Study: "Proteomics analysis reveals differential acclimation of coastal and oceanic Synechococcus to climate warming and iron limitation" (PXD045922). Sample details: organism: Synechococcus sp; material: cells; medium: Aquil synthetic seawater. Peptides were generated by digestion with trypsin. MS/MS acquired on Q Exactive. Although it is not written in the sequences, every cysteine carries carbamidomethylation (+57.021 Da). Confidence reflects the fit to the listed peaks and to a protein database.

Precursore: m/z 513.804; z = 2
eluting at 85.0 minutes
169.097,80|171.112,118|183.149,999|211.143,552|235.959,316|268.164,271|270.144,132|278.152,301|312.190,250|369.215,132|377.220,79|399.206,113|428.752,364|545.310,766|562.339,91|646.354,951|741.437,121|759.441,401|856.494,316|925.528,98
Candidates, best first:
1) AVPLTPAVMK (near certain)
PTMs: none | Elemental formula: C47H83N11O12S | Bonds covered: 6 of 9 | Neutral mass: 1025.593 Da | Stretches of unproven order: A1-V2, P6-A7, M9-K10
Fragment ions:
278.152 → y2
377.220 → y3
545.310 → y5
646.354 → y6
759.441 → y7
856.494 → y8
428.752 → y8^2
171.112 → b2
268.164 → b3
741.437 → y7-18
169.097 → internal PA
183.149 → internal PL-28
211.143 → internal PL
270.144 → internal TPA
312.190 → internal PLT
369.215 → internal TPAV
399.206 → internal PAVM